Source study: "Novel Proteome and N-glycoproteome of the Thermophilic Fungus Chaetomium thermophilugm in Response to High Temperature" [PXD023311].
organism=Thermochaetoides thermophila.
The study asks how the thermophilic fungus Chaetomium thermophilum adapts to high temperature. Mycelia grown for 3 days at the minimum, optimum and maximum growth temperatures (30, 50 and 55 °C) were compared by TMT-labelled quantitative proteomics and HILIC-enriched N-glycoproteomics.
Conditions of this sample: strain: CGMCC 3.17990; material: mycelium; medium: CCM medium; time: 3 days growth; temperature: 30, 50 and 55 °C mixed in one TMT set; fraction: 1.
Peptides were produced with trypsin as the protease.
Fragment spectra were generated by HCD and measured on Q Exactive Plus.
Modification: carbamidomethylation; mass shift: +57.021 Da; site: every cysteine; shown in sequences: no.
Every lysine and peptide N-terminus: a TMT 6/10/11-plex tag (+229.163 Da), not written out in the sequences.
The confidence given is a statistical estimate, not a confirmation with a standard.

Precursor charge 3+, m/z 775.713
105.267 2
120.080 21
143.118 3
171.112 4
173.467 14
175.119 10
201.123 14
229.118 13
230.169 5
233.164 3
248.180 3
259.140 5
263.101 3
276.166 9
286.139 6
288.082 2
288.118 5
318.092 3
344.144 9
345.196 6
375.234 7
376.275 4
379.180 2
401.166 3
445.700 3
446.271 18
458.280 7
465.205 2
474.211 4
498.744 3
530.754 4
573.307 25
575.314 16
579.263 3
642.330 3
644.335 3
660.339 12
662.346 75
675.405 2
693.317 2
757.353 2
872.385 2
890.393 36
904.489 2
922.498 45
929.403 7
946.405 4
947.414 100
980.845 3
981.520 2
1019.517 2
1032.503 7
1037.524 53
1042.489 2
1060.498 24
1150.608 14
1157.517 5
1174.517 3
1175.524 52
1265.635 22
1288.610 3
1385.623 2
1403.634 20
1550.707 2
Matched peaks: F immonium at 120.080 | int GL-CO at 143.118 | int GL at 171.112 | y1 at 175.119 | int IS at 201.123 | int LD at 229.118 | whole tag at 230.169 | y2-NH3 at 259.140 | int DF at 263.101 | y2 at 276.166 | int DGL at 286.139 | int DDG at 288.082 | int SEA at 288.118 | int DSD at 318.092 | int DLD at 344.144 | b1 at 345.196 | y3 at 375.234 | int DDGL at 401.166 | y4 at 446.271 | b2 at 458.280 | b3 at 573.307 | y5 at 575.314 | b4-H2O at 642.330 | y6-H2O at 644.335 | b4 at 660.339 | y6 at 662.346 | b5-H2O at 757.353 | b6-H2O at 872.385 | b6 at 890.393 | y8-H2O at 904.489 | y8 at 922.498 | b7-H2O at 929.403 | b7 at 947.414 | y9-H2O at 1019.517 | a8 at 1032.503 | y9 at 1037.524 | b8-H2O at 1042.489 | b8 at 1060.498 | y10 at 1150.608 | b9-H2O at 1157.517 | b9 at 1175.524 | y11 at 1265.635 | b10 at 1288.610 | b11-H2O at 1385.623 | b11 at 1403.634 | b12 at 1550.707
Interpretation: DLDSDDGLDLDFISEAVTR (almost certain, 99%)
Elemental formula: C96[13C]4H158N23[15N]O39 | Monoisotopic mass: 2324.1223 Da | Share of listed intensity explained: 91% | Bonds covered: 17 of 18 | Protein: Putative ubiquitin fusion degradation protein (CTHT_0001560, G0RZ35) | Location: 272-290 | Observed mass: 2324.117 Da | Residues whose order the peaks leave open: none